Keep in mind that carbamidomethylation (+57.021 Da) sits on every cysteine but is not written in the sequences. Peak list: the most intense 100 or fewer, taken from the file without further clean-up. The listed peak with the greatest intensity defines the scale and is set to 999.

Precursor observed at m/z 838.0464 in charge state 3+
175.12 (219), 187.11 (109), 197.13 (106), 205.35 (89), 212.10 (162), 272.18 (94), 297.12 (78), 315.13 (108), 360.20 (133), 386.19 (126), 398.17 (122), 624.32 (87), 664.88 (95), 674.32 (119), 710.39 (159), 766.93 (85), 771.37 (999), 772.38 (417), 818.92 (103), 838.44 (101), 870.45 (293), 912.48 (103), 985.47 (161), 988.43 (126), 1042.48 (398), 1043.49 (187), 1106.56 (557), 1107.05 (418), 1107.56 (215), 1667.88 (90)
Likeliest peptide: EGQTPAFSGFMMSVGDVPNAEGQR
Confidence: fairly confident
Molecular formula: C106H162N30O37S2
Calculated mass: 2511.1159 Da
Intensity explained: 62%
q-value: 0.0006
Species: Cupriavidus metallidurans
Observed mass: 2511.117 Da
Stretches of unproven order: E1-Q3, T4-V14, N19-E21, G22-Q23
Identified fragments: y1 175.12; SV internal 187.11; VP internal 197.13; PN internal 212.10; b3-H2O 297.12; b3 315.13; y3 360.20; y7 2+ 386.19; b4-H2O 398.17; y6 674.32; y7 771.37; y7 iso1 772.38; y8 870.45; y9 985.47; y10 1042.48; y10 iso1 1043.49

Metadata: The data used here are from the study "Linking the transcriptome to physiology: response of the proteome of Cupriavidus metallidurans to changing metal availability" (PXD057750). The sample material stems from Cupriavidus metallidurans CH34. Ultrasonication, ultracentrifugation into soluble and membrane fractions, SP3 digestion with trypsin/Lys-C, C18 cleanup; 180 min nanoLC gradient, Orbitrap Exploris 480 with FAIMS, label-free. Conditions of this sample: medium: Tris-buffered mineral salt medium with sodium gluconate. Peptides were produced with trypsin as the protease. Measured on Orbitrap Exploris 480 (HCD).